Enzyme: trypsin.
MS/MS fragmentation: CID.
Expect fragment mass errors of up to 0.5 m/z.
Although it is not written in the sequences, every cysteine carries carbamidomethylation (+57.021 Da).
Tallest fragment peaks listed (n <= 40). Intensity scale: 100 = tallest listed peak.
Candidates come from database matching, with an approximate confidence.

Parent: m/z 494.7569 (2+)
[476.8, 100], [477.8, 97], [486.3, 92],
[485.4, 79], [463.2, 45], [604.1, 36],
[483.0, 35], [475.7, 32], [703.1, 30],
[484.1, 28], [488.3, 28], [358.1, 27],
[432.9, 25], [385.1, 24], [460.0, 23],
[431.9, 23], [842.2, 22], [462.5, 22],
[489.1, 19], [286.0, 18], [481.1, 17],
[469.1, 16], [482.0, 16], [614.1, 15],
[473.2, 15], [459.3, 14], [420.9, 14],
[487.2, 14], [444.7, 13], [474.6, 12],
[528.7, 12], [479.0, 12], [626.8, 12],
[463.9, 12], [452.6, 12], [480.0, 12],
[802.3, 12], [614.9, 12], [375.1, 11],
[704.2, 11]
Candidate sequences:
1) GEVVTQAER (98%)
Mods: none; Molecular formula: C40H69N13O16; Intensity explained: 25%; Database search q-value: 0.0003; Order not shown by the fragments: G1-E2, T5-Q6, A7-R9
Fragment ions: 375.1 y3 +AER; 604.1 y5 +TQ; 703.1 y6 +V; 802.3 y7 +V; 286.0 b3 +GEV; 385.1 b4 +V; 614.1 b6 +TQ; 358.1 y3-NH3; 485.4 p-H2O^2; 704.2 y6 M+1